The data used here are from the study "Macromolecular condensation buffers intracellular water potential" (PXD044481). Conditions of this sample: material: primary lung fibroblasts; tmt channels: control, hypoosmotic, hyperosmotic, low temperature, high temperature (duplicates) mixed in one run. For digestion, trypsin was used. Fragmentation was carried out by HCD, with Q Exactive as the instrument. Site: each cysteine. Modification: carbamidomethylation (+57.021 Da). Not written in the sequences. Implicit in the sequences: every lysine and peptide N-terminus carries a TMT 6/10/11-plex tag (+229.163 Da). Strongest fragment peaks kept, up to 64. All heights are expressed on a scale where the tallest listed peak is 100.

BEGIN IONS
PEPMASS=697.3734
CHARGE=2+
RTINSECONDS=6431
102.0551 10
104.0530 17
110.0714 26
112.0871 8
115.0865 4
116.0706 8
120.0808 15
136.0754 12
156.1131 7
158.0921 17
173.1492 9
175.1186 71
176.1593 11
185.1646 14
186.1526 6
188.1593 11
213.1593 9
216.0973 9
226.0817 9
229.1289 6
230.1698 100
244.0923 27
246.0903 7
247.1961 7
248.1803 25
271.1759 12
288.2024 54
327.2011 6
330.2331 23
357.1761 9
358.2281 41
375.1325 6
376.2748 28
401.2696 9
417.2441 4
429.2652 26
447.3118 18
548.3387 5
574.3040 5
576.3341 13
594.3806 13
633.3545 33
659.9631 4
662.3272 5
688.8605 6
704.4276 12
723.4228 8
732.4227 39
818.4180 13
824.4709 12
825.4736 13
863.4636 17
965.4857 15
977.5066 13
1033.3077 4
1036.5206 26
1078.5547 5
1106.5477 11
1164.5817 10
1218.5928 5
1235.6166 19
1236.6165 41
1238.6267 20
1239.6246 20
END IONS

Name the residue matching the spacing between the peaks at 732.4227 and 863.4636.
Taking the difference yields 131.0409, in agreement with methionine (M), residue mass 131.0405.

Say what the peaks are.
175.12 [y1 +R], 288.20 [y2 +L], 417.24 [y3 +E], 662.33 [y5 +MN], 818.42 [y7 +GV], 965.49 [y8 +F], 1036.52 [y9 +A], 358.23 [b1 +Q], 429.27 [b2 +A], 576.33 [b3 +F], 633.35 [b4 +G], 732.42 [b5 +V], 863.46 [b6 +M], 977.51 [b7 +N], 1106.55 [b8 +E], 158.09 [y1-NH3], 271.18 [y2-NH3], 330.23 [a1], 401.27 [a2], 548.34 [a3], 704.43 [a5], 1078.55 [a8], 688.86 [precursor-NH3 2+], 216.10 [NE-CO internal], 226.08 [NE-H2O internal], 244.09 [NE internal], 246.09 [MN internal], 357.18 [NEL internal], 375.13 [MNE internal], 102.06 [immonium E], 104.05 [immonium M], 112.09 [immonium R-NH3], 120.08 [immonium F], 230.17 [whole tag]

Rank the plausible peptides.
QAFGVMNELR
Estimated confidence: 99%

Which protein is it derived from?
Kelch-like ECH-associated protein 1 (Keap1, Q9Z2X8), residues 62 to 71.

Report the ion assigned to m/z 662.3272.
Identity of m/z 662.3272: y5 - the last 5 residues (MNELR), charge 1+.

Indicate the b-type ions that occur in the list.
b1, b2, b3, b4, b5, b6, b7 and b8.